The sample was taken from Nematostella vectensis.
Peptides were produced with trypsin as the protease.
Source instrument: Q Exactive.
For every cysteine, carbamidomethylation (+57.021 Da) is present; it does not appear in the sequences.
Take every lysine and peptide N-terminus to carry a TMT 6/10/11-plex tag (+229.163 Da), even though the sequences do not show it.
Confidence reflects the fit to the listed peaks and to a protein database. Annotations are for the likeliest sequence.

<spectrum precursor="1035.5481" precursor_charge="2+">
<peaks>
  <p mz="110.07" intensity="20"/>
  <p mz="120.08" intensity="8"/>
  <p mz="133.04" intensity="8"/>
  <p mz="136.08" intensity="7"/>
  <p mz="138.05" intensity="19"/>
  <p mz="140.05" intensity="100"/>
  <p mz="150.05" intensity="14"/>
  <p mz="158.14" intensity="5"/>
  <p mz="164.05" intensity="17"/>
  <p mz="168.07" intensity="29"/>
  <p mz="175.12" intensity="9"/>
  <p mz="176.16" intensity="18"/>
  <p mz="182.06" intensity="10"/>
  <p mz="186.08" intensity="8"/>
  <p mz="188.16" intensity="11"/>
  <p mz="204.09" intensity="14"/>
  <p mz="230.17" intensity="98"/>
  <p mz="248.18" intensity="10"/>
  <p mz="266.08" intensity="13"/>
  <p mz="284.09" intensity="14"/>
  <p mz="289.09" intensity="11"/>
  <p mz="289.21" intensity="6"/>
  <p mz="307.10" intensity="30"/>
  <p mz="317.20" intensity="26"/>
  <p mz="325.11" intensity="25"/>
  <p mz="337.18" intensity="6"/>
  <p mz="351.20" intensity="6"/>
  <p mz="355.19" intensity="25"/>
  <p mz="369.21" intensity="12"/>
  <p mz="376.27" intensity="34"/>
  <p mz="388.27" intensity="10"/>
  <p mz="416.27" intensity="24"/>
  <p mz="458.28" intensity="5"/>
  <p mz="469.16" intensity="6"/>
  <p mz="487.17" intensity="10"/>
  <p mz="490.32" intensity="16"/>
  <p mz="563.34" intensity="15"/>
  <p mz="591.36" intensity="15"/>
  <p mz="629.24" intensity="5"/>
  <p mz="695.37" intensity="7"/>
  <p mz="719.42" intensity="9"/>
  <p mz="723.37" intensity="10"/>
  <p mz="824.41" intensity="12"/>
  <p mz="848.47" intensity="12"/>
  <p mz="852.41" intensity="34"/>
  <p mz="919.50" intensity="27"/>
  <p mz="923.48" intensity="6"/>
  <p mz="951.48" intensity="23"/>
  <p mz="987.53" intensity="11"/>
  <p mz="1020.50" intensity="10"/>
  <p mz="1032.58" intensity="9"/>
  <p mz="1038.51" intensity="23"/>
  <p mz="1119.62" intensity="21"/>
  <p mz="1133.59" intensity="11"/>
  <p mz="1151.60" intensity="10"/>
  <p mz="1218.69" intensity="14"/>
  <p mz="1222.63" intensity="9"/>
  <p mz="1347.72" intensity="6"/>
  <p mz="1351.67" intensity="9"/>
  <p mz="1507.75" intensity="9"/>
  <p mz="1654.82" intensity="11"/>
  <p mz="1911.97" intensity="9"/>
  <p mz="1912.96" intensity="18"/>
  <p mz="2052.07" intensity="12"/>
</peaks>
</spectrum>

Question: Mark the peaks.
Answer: 376.27 y1+ +K, 490.32 y2+ +N, 591.36 y3+ +T, 719.42 y4+ +Q, 848.47 y5+ +E, 919.50 y6+ +A, 1032.58 y7+ +I, 1119.62 y8+ +S, 1218.69 y9+ +V, 1347.72 y10+ +E, 1507.75 y11+ +C, 1654.82 y12+ +F, 317.20 b1+ +S, 416.27 b2+ +V, 563.34 b3+ +F, 723.37 b4+ +C, 852.41 b5+ +E, 951.48 b6+ +V, 1038.51 b7+ +S, 1151.60 b8+ +I, 1222.63 b9+ +A, 1351.67 b10+ +E, 1020.50 b7-H2O+, 1133.59 b8-H2O+, 289.21 a1+, 388.27 a2+, 695.37 a4+, 824.41 a5+, 923.48 a6+, 120.08 immonium F, 133.04 immonium C(cam), 230.17 whole tag

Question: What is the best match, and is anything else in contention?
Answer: SVFCEVSIAEQTNK
Match confidence: 0.99
Could also be: none

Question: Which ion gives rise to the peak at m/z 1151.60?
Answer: m/z 1151.60 is assigned as b8+, that is, the first 8 residues (SVFCEVSI), charge 1+.

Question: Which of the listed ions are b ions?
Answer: b1, b2, b3, b4, b5, b6, b7, b8, b9 and b10.